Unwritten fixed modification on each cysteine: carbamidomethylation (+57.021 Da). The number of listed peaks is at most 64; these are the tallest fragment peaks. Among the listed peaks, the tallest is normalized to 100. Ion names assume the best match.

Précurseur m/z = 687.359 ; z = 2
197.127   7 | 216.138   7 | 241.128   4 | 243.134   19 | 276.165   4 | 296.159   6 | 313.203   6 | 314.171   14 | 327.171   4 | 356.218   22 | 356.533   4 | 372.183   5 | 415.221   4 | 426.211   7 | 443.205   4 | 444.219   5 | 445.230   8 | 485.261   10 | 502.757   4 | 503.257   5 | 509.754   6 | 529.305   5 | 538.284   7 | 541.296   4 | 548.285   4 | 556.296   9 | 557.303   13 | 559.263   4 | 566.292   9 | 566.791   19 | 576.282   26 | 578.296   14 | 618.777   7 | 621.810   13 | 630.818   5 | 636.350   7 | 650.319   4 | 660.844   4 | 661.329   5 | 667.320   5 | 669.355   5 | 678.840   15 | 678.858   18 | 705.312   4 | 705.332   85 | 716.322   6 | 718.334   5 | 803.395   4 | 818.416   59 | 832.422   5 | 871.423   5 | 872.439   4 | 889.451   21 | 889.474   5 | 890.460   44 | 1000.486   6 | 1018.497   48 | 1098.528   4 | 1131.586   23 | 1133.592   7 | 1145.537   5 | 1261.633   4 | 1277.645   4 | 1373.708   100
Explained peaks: 276.165: y2 +TR; 576.282: y4 +YH; 705.332: y5 +E; 818.416: y6 +L; 889.451: y7 +A; 445.230: y7++; 1018.497: y8 +E; 509.754: y8++; 1131.586: y9 +L; 566.292: y9++; 630.818: y10++ +E; 243.134: b2 +IE; 356.218: b3 +L; 485.261: b4 +E; 556.296: b5 +A; 559.263: y4-NH3; 872.439: y7-NH3; 1000.486: y8-H2O; 621.810: y10-H2O++; 538.284: b5-H2O; 678.840: parent-NH3++; 1373.708: parent; 296.159: internal-LEA-H2O; 314.171: internal-LEA
Match: IELEALEYHTR
Assignment confidence: 99%
Mods: none | Chemical formula: C61H96N16O20 | Calculated mass: 1372.6987 Da | Cleavages seen: 8 of 10 | Observed mass: 1372.703 Da

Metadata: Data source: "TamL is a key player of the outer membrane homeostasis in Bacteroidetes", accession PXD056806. Sample source (organism): Flavobacterium johnsoniae. Sample details: medium: CYE medium. The proteins underwent trypsin digestion. Data acquired on timsTOF Pro.